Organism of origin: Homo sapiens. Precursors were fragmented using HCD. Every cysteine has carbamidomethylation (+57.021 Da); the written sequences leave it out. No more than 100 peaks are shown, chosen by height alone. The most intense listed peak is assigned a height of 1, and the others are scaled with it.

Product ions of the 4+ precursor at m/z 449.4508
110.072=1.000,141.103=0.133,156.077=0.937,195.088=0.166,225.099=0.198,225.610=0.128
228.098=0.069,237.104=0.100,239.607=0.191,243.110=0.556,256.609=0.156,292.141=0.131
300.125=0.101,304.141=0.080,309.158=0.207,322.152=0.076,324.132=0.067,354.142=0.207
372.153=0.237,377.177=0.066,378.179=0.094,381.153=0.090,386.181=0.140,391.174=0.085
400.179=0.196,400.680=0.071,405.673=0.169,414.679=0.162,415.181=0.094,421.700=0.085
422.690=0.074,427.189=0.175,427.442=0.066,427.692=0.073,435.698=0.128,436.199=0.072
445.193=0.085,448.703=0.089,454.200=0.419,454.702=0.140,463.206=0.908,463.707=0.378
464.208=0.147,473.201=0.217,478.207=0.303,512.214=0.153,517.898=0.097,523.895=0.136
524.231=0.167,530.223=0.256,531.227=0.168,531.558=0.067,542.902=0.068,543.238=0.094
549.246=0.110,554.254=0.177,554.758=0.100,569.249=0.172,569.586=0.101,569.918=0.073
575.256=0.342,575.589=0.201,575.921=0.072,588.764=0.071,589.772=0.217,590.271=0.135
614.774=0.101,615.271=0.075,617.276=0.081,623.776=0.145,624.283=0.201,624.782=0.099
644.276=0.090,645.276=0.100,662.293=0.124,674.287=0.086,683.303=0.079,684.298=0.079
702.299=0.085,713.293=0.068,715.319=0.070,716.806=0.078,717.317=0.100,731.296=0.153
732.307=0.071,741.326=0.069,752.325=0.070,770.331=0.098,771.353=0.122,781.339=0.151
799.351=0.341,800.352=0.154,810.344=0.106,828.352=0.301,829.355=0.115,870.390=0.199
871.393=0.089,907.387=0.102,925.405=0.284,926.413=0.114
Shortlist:
1) APGHGEPSHPPGGSGTESH: 99%
Formula: C74H107N25O28
Error: +1.3 ppm
Share of listed intensity explained: 72%
Backbone bonds with an ion: 14 of 18
Protein: Protein cordon-bleu (COBL, O75128)
Matched peaks: 156.08 (y1 +H); 243.11 (y2 +S); 372.15 (y3 +E); 473.20 (y4 +T); 237.10 (y4^2+); 530.22 (y5 +G); 731.30 (y8 +GGS); 828.35 (y9 +P); 414.68 (y9^2+); 925.41 (y10 +P); 463.21 (y10^2+); 575.26 (y12^2+ +SH); 623.78 (y13^2+ +P); 716.81 (y15^2+ +GE); 478.21 (y15^3+); 523.90 (y16^3+ +H); 542.90 (y17^3+ +G); 549.25 (b6); 870.39 (b9 +PSH); 435.70 (b9^2+); 589.77 (b13^2+); 225.10 (y2-18); 354.14 (y3-18); 228.10 (y4-18^2+); 512.21 (y5-18); 256.61 (y5-18^2+); 300.13 (y6-18^2+); 713.29 (y8-18); 810.34 (y9-18); 405.67 (y9-18^2+); 907.39 (y10-18); 454.20 (y10-18^2+); 614.77 (y13-18^2+); 715.32 (b8-18); 624.28 (b14-18^2+); 141.10 (a2); 445.19 (p-17^4+); 195.09 (int(GH)); 292.14 (int(PGH)); 304.14 (int(PSH-18)); 309.16 (int(PPGG)); 322.15 (int(PSH)); 324.13 (int(HGE)); 381.15 (int(GHGE)); 110.07 (Imm-H); 415.18 (y9^2+ iso1); 436.20 (b9^2+ iso1); 454.70 (y10-18^2+ iso1); 463.71 (y10^2+ iso1); 464.21 (y10^2+ iso2); 524.23 (y16^3+ iso1); 531.23 (y5 iso1); 543.24 (y17^3+ iso1); 590.27 (b13^2+ iso1); 615.27 (y13-18^2+ iso1); 624.78 (b14-18^2+ iso1); 829.36 (y9 iso1); 871.39 (b9 iso1); 926.41 (y10 iso1)